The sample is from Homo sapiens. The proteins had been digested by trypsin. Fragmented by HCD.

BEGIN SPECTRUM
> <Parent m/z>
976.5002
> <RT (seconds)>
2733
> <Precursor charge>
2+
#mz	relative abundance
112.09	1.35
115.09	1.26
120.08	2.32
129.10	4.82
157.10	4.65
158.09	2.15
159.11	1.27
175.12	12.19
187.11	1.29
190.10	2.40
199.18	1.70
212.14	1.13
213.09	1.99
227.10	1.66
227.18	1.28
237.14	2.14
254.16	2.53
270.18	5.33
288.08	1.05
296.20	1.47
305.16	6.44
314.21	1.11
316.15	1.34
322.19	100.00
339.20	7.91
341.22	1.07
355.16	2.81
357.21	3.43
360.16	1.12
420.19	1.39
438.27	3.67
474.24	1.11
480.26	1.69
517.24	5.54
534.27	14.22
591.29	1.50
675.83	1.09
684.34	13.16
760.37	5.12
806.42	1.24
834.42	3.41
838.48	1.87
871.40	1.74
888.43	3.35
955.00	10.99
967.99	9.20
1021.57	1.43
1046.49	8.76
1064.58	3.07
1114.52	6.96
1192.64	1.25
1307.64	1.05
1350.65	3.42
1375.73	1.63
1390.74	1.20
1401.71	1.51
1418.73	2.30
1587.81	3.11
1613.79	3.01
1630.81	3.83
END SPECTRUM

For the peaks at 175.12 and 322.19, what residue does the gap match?
With a residue mass of 147.07, phenylalanine (F) matches the gap of 147.07.

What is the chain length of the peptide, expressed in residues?
Peptide length = 16 residues.

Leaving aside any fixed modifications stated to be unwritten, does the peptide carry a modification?
Yes, report carbamylation on the N-terminus.

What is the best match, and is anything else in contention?
[Carbamyl]-LISVEPRPEQPEPDFR (99%)

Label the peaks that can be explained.
| m/z | ion |
|---|---|
| 112.09 | imm R-NH3 |
| 120.08 | imm F |
| 129.10 | a1+ |
| 157.10 | b1+ |
| 158.09 | y1-NH3+ |
| 159.11 | SV-CO internal |
| 175.12 | y1+ |
| 187.11 | SV internal |
| 213.09 | PD internal |
| 227.10 | EP internal |
| 254.16 | PR internal |
| 270.18 | b2+ |
| 305.16 | y2-NH3+ |
| 316.15 | SVE internal |
| 322.19 | y2+ |
| 339.20 | b3-H2O+ |
| 355.16 | PEQ internal |
| 357.21 | b3+ |
| 360.16 | PDF internal |
| 420.19 | y3-NH3+ |
| 438.27 | b4-H2O+ |
| 480.26 | EPRP internal |
| 517.24 | y4-NH3+ |
| 534.27 | y4+ |
| 675.83 | y11-NH3++ |
| 684.34 | y11++ |
| 760.37 | y6+ |
| 838.48 | b7+ |
| 871.40 | y7-NH3+ |
| 888.43 | y7+ |
| 967.99 | precursor-NH3++ |
| 1064.58 | b9+ |
| 1114.52 | y9+ |
| 1192.64 | b10+ |
| 1350.65 | y11-NH3+ |
| 1390.74 | a12+ |
| 1401.71 | b12-NH3+ |
| 1418.73 | b12+ |
| 1613.79 | b14-NH3+ |
| 1630.81 | b14+ |

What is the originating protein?
Unconventional myosin-Ig (MYO1G, B0I1T2), residues 990 to 1005.